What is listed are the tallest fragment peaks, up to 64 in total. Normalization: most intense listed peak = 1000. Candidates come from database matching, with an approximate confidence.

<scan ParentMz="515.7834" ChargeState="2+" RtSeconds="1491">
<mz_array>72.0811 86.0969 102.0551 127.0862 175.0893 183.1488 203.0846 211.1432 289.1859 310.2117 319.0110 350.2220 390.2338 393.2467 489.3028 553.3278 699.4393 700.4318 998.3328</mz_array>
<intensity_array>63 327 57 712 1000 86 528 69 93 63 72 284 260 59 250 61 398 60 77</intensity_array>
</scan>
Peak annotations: 289.1859 y3, 390.2338 y4, 489.3028 y5, 699.4393 y7, 350.2220 y7++, 203.0846 b2, 175.0893 a2, 183.1488 internal PI-CO, 211.1432 internal PI, 310.2117 internal PIV, 72.0811 immonium V, 86.0969 immonium L/I, 102.0551 immonium E
Interpretation: AMEPIVTAAK
Confidence: 99%
Error: -0.6 ppm; Matched intensity: 77%; Bonds covered: 5 of 9; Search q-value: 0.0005; Neutral mass: 1029.552 Da; Order taken from the database: A1-M2, P4-I5, A8-K10

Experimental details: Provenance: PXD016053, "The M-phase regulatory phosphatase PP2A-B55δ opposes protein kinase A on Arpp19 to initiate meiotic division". The biological source of the sample is Xenopus laevis. The study asks which phosphatase dephosphorylates Arpp19 at serine 109 to release Xenopus oocytes from prophase arrest in response to progesterone, and identifies PP2A-B55δ. Proteomic analysis by LC-MS/MS was used in support of this work. The digest was prepared with trypsin. Acquisition instrument: Q Exactive Plus.